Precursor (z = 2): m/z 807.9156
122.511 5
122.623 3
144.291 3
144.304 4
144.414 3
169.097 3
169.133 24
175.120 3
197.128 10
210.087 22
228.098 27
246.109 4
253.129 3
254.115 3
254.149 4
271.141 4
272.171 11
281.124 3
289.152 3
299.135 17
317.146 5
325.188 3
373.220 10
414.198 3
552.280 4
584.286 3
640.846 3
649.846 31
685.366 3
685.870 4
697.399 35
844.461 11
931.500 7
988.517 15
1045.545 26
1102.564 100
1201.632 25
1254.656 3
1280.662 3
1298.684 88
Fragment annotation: {"y1": 175.120, "y2": 272.171, "y3": 373.220, "y6": 697.399, "y7": 844.461, "y8": 931.500, "y9": 988.517, "y10": 1045.545, "y11": 1102.564, "y12": 1201.632, "y13": 1298.684, "y13^2+": 649.846, "y14^2+": 685.366, "b3": 246.109, "b4": 317.146, "b5": 414.198, "y13-H2O^2+": 640.846, "b3-H2O": 228.098, "b4-H2O": 299.135, "b7-H2O": 552.280, "a4": 289.152, "int AP": 169.097, "int PV-CO": 169.133, "int PV": 197.128, "int PVG": 254.149, "int VGGG": 271.141, "int PNI": 325.188, "y14^2+ isotope": 685.870}
Leading candidate: GSTAPVGGGSFPNITPR
Confidence: secure, 99%
Modified residues: none | Calculated monoisotopic mass: 1613.8162 Da | Explained intensity: 90% | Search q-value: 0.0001 | Order taken from the database: G1-T3, P12-I14

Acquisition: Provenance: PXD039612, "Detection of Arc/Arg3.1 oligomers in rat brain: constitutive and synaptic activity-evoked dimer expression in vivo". The material is from Rattus norvegicus. The proteins were cleaved with trypsin. Fragmentation: HCD; instrument: Orbitrap Exploris 480.